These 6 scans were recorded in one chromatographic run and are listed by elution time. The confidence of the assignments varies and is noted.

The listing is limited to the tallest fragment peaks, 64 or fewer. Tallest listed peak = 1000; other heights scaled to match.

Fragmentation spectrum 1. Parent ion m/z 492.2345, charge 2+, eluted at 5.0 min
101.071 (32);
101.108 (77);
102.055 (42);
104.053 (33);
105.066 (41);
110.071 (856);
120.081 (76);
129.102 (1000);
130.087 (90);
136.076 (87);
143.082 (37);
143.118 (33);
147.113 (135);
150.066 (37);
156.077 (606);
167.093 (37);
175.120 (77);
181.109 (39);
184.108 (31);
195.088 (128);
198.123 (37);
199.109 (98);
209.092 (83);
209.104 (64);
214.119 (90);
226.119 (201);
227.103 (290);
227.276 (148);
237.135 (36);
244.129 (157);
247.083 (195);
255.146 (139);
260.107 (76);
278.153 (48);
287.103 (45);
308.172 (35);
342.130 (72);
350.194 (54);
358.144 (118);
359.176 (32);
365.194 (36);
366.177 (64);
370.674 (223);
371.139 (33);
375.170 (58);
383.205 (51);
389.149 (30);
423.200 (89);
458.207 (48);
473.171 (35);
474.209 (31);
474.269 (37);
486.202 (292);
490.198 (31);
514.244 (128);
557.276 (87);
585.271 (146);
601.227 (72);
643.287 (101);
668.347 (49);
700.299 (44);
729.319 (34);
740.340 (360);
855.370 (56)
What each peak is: 101.071 (imm Q), 101.108 (a1+), 102.055 (imm E), 104.053 (imm M), 110.071 (imm H), 156.077 (y1+), 226.119 (b2-H2O+), 227.103 (b2-NH3+), 237.135 (y2-H2O+), 244.129 (b2+), 255.146 (y2+), 260.107 (int(MQ)), 342.130 (int(DPE)), 358.144 (int(PEM)), 359.176 (int(MQV)), 365.194 (y3-H2O+), 366.177 (y3-NH3+), 370.674 (y6++), 371.139 (int(EMQ-H2O)), 383.205 (y3+), 389.149 (int(EMQ)), 473.171 (int(DPEM)), 486.202 (int(PEMQ)), 514.244 (y4+), 585.271 (int(PEMQV)), 643.287 (y5+), 729.319 (b6+), 740.340 (y6+), 855.370 (y7+)
Possible peptides:
1. KDPEMQVH (99%)
Theoretical neutral mass: 982.4542 Da
Mass error: +0.2 ppm

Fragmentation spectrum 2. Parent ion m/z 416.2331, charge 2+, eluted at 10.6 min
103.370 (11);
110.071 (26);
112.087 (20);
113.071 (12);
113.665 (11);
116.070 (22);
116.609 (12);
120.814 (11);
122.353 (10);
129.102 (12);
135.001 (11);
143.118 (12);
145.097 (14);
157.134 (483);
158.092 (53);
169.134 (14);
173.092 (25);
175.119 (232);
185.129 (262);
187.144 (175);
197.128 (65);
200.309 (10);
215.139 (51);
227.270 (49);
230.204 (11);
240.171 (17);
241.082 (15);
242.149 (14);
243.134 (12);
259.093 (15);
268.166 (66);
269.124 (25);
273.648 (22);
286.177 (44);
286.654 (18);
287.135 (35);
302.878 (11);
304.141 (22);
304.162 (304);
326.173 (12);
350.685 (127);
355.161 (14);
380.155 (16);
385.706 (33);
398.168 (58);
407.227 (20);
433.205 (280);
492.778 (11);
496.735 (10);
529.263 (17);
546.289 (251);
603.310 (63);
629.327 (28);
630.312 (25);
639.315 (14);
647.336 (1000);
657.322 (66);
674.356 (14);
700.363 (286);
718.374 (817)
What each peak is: 112.087 (imm R-NH3), 145.097 (int(AT-CO)), 157.134 (a2+), 158.092 (y1-NH3+), 173.092 (int(AT)), 175.119 (y1+), 185.129 (b2+), 187.144 (int(TI-CO)), 197.128 (int(TI-H2O)), 215.139 (int(TI)), 241.082 (int(EE-H2O)), 243.134 (int(IE)), 259.093 (int(EE)), 268.166 (b3-H2O+), 273.648 (y4++), 286.177 (b3+), 287.135 (y2-NH3+), 304.162 (y2+), 350.685 (y6-H2O++), 407.227 (precursor-H2O++), 433.205 (y3+), 529.263 (y4-NH3+), 546.289 (y4+), 629.327 (y5-H2O+), 630.312 (y5-NH3+), 647.336 (y5+), 700.363 (y6-H2O+), 718.374 (y6+)
Possible peptides:
1. IATIEER (99%)
Theoretical neutral mass: 830.4498 Da
Mass error: +2.2 ppm

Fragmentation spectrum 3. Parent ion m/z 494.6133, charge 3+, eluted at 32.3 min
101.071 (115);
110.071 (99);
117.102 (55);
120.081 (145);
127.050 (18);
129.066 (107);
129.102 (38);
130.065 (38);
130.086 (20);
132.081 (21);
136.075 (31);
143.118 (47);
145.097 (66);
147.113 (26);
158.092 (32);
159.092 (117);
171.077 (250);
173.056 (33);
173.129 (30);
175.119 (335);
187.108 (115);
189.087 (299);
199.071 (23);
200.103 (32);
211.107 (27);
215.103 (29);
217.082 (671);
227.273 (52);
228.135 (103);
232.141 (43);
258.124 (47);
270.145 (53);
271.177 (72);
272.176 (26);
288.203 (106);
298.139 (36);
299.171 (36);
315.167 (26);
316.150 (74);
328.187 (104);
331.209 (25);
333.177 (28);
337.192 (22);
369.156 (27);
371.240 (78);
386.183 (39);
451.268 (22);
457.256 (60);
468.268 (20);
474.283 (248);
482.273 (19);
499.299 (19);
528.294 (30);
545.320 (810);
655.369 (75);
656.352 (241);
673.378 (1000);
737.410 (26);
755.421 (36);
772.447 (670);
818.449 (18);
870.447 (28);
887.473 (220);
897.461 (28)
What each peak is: 101.071 (imm Q), 110.071 (imm H), 120.081 (imm F), 158.092 (y1-NH3+), 173.129 (a2+), 175.119 (y1+), 371.240 (y3+), 451.268 (b4+), 482.273 (y4-NH3+), 499.299 (y4+), 818.449 (b9-H2O+)
Possible peptides:
1. VTLHVGAGTFQPVR (60%)
2. something unlisted (40%)

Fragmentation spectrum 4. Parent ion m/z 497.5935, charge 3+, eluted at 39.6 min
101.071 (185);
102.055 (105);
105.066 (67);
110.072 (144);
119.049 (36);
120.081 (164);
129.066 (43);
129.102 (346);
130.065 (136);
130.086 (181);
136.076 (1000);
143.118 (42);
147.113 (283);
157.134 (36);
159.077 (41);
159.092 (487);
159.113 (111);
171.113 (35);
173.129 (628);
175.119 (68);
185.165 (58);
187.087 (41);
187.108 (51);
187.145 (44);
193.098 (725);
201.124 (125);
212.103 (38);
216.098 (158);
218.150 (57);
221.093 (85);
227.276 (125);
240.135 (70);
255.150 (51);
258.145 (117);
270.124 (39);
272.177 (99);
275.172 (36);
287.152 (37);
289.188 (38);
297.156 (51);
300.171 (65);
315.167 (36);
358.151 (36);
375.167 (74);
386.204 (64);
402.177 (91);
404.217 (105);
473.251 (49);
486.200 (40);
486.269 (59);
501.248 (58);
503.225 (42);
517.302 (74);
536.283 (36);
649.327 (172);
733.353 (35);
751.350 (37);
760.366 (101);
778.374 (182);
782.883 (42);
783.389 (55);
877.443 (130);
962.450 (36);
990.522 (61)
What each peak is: 101.071 (imm Q), 102.055 (imm E), 129.102 (y1-H2O+), 130.086 (y1-NH3+), 136.076 (imm Y), 147.113 (y1+), 159.092 (imm W), 159.113 (a2+), 187.108 (b2+), 212.103 (int(T[-18.0106]Q)), 216.098 (int(SQ)), 258.145 (y2-NH3+), 272.177 (int(WL-CO)), 275.172 (y2+), 297.156 (b3-H2O+), 300.171 (int(WL)), 315.167 (b3+), 375.167 (int(YT[-18.0106]Q)), 386.204 (y3-NH3+), 402.177 (int(SQW)), 473.251 (a4+), 486.269 (y4+), 501.248 (b4+), 503.225 (int(YT[-18.0106]QQ)), 649.327 (y5+), 760.366 (y6-H2O+), 778.374 (y6+), 877.443 (y7+), 990.522 (y8+)
Possible peptides:
1. VSQWLVEYT[-18.0106]QQK (90%)
Theoretical neutral mass: 1489.7565 Da
Mass error: +1.4 ppm

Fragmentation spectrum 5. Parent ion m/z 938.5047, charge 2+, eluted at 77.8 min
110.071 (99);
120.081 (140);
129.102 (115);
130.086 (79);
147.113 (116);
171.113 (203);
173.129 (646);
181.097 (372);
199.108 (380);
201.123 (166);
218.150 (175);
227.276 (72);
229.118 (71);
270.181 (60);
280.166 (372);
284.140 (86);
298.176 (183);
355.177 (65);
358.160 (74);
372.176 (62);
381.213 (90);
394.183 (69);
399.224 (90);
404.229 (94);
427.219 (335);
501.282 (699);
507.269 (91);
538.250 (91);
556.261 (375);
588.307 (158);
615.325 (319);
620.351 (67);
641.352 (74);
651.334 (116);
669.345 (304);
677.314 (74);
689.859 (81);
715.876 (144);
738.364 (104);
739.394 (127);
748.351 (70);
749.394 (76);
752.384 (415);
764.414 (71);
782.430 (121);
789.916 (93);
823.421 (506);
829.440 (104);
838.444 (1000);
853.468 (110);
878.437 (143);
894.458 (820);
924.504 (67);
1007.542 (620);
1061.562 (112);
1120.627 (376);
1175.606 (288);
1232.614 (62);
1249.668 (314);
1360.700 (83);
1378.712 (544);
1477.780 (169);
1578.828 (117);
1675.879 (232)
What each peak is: 110.071 (imm H), 129.102 (y1-H2O+), 130.086 (y1-NH3+), 147.113 (y1+), 171.113 (int(PT-CO)), 173.129 (a2+), 181.097 (int(PT-H2O)), 199.108 (int(PT)), 201.123 (b2+), 218.150 (y2+), 229.118 (int(VE)), 270.181 (a3+), 280.166 (b3-H2O+), 284.140 (int(PW)), 298.176 (b3+), 355.177 (int(PWA)), 358.160 (int(VEE)), 372.176 (int(EEL)), 381.213 (b4-H2O+), 394.183 (int(AAHN)), 399.224 (b4+), 404.229 (y3+), 427.219 (int(PTVE)), 501.282 (y4+), 556.261 (int(PTVEE)), 615.325 (y5+), 669.345 (int(PTVEEL)), 689.859 (y12++), 738.364 (b7-H2O+), 739.394 (y13++), 752.384 (y6+), 789.916 (y14++), 823.421 (y7+), 829.440 (y15-H2O++), 838.444 (y15++), 894.458 (y8+), 1007.542 (y9+), 1120.627 (y10+), 1249.668 (y11+), 1360.700 (y12-H2O+), 1378.712 (y12+), 1477.780 (y13+), 1578.828 (y14+), 1675.879 (y15+)
Possible peptides:
1. SIPTVEELLAAHNPWAK (99%)
Theoretical neutral mass: 1874.9890 Da
Mass error: +3.1 ppm

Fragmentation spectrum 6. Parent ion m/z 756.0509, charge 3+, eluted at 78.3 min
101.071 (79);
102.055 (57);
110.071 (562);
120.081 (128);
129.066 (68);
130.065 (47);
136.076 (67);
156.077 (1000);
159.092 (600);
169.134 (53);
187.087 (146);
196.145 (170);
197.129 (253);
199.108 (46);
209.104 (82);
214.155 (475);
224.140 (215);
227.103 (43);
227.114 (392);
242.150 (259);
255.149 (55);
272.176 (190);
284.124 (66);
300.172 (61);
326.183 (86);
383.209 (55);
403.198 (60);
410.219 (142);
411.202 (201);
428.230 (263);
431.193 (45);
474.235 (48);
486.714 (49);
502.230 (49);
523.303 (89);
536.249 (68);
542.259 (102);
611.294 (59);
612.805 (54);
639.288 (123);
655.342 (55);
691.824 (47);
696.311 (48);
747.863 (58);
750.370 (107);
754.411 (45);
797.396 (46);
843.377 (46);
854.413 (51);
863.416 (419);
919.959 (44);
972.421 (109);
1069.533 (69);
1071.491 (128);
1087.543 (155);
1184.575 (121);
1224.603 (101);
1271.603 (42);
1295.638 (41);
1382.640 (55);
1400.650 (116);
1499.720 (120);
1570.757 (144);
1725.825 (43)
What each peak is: 101.071 (a1+), 102.055 (imm E), 110.071 (imm H), 120.081 (imm F), 156.077 (y1+), 159.092 (imm W), 199.108 (int(PE-CO)), 209.104 (y2-H2O+), 214.155 (a2+), 224.140 (b2-H2O+), 227.103 (int(PE)), 227.114 (y2+), 242.150 (b2+), 272.176 (int(LW-CO)), 284.124 (int(PEG)), 300.172 (int(LW)), 326.183 (y3+), 410.219 (b3-H2O+), 411.202 (b3-NH3+), 428.230 (b3+), 431.193 (int(PEGF)), 502.230 (int(PEGFA)), 523.303 (b4-H2O+), 542.259 (y5+), 612.805 (y11++), 639.288 (int(PEGFAH)), 655.342 (y6+), 747.863 (b13-H2O++), 750.370 (y14++), 754.411 (y7+), 797.396 (b14-H2O++), 863.416 (y16++), 919.959 (y17++), 1069.533 (y19++), 1087.543 (y10+), 1224.603 (y11+), 1295.638 (y12+), 1499.720 (y14+), 1725.825 (y16+)
Possible peptides:
1. QLWIPEGFAHGFEVISEVAH (99%)
Theoretical neutral mass: 2265.1219 Da
Mass error: +4.0 ppm

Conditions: The proteins had been digested by trypsin. The fragmentation method was HCD.